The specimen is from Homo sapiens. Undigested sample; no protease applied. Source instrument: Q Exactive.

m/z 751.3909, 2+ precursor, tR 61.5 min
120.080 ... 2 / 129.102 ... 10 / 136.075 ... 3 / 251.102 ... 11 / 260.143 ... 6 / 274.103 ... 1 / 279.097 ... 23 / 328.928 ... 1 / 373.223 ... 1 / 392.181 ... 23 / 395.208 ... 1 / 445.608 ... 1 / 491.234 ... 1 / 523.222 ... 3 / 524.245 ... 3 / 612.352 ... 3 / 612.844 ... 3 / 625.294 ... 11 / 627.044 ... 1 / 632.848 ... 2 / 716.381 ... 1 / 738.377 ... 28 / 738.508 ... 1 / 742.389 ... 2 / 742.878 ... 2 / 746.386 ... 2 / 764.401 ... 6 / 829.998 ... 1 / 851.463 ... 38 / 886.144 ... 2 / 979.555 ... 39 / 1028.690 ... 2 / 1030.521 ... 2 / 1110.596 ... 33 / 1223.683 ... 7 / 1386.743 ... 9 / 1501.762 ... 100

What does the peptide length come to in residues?
Length: 12 residues.

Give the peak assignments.
y_4 = 524.245, y_5 = 625.294, y_6 = 738.377, y_7 = 851.463, y_8 = 979.555, y_9 = 1110.596, y_10 = 1223.683, y_11 = 1386.743, b_2 = 279.097, b_3 = 392.181, b_4 = 523.222, b_6 = 764.401, b_6-H2O = 746.386, a_2 = 251.102, p-H2O^2 = 742.389, p-NH3^2 = 742.878, p = 1501.762, internal MK = 260.143, immonium Y = 136.075

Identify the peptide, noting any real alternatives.
DYLMKILTERGY
Conf.: firm, 99%